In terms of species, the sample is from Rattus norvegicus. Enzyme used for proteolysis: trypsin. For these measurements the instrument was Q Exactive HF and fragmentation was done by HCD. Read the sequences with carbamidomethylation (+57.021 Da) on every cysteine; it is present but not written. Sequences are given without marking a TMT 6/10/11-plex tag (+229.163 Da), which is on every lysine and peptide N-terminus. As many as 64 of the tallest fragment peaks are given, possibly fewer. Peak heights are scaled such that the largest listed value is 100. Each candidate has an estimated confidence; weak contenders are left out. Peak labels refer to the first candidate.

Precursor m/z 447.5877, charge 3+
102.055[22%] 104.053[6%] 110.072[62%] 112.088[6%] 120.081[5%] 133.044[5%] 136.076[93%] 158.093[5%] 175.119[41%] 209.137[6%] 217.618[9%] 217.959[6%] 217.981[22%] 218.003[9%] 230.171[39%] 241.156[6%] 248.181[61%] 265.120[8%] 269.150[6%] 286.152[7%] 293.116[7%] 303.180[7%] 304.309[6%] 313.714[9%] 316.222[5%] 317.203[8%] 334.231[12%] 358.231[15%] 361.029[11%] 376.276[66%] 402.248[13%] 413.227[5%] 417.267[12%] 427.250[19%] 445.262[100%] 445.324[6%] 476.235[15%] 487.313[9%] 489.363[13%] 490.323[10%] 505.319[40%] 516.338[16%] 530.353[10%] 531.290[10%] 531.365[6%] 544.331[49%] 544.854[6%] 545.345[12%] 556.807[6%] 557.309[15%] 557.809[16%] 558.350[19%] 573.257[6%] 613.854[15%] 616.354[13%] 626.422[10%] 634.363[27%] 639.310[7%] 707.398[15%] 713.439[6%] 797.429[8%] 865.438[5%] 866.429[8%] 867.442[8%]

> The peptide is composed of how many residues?
The peptide has 7 residues.

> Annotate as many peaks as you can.
y1 at 376.28; y2 at 505.32; y3 at 634.36; y4 at 797.43; b1 at 358.23; b2 at 445.26; b3 at 544.33; b4 at 707.40; y2-H2O at 487.31; y3-H2O at 616.35; b2-H2O at 427.25; a2 at 417.27; a3 at 516.34; int(YE-CO) at 265.12; int(YE) at 293.12; imm. E at 102.06; imm. Y at 136.08; cleaved tag at 230.17

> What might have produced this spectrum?
QSVYEEK
Estimated confidence: 0.99
Could also be: n/a

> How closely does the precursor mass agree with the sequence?
A theoretical m/z of 447.5869 puts the error at +1.7 ppm.

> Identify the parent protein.
Eukaryotic translation initiation factor 3 subunit A (Eif3a, Q1JU68), residues 769 to 775.

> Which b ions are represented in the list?
b1, b2, b3 and b4.

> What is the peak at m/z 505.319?
The peak at m/z 505.319 is the ion y2, which here means the last 2 residues (EK), charge 1+.